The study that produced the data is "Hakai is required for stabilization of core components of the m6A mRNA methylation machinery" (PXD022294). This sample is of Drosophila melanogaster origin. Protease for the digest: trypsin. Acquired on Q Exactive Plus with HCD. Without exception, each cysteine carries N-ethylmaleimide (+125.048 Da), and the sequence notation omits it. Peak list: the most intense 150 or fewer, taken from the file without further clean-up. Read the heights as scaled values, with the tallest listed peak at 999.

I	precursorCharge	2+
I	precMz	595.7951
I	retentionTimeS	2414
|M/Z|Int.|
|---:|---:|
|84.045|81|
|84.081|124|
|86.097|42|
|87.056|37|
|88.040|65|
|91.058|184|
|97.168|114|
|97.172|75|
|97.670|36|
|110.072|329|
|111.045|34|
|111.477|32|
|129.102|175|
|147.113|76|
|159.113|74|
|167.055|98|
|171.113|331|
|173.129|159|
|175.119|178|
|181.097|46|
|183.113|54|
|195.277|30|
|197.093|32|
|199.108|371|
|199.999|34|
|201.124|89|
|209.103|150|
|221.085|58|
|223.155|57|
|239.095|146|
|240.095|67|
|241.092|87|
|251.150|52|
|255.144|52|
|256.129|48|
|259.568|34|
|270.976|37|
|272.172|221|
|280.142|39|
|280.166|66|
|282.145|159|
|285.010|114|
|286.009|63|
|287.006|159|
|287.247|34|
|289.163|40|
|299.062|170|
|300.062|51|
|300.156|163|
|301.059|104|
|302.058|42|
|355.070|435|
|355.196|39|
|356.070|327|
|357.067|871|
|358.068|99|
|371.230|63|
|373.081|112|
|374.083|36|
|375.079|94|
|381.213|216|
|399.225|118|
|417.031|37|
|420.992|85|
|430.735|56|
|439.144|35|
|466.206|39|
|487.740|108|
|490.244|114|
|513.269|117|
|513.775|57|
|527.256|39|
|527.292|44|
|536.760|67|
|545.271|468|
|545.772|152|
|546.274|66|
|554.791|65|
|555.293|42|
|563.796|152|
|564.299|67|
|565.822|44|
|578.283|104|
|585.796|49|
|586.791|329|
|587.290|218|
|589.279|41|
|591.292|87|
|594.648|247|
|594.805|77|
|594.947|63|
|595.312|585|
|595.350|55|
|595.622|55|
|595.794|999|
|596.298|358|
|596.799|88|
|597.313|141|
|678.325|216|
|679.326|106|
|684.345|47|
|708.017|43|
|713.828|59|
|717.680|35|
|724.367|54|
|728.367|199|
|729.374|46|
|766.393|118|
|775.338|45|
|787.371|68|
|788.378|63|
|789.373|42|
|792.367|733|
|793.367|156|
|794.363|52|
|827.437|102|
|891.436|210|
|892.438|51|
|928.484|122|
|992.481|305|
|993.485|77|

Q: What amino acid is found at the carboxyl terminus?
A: Arginine, written R.

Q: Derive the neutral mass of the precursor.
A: 1189.576 Da, calculated as (m/z − 1.00728) × 2.

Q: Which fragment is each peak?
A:
175.119,y1
272.172,y2
490.244,y4
591.292,y5
678.325,y6
792.367,y7
891.436,y8
992.481,y9
545.271,y10^2
199.108,b2
300.156,b3
399.225,b4
513.269,b5
255.144,y2-NH3
527.292,y5-CH4SO
728.367,y7-CH4SO
775.338,y7-NH3
827.437,y8-CH4SO
928.484,y9-CH4SO
487.740,y9-H2O^2
536.760,y10-NH3^2
181.097,b2-H2O
282.145,b3-H2O
381.213,b4-H2O
171.113,a2
371.230,a4
563.796,prec-CH4SO^2
586.791,prec-H2O^2
595.794,prec^2
173.129,int. TV-CO
183.113,int. TV-H2O
201.124,int. TV
87.056,immonium N
545.772,y10^2+i
546.274,y10^2+2i
564.299,prec-CH4SO^2+i
587.290,prec-H2O^2+i
596.298,prec^2+i
596.799,prec^2+2i
679.326,y6+i
729.374,y7-CH4SO+i
793.367,y7+i
892.438,y8+i
993.485,y9+i

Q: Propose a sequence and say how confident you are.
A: TPTVNSTAM(ox)PR
Est. probability: 99%

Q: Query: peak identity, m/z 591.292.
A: Peak m/z 591.292 -> y5: the last 5 residues (TAMPR), charge 1+.

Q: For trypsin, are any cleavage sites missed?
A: No missed sites.

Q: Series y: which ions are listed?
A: y1, y2, y4, y5, y6, y7, y8, y9 and y10.

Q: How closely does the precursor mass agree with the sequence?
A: We calculate m/z 595.7953, so the error is -0.4 ppm.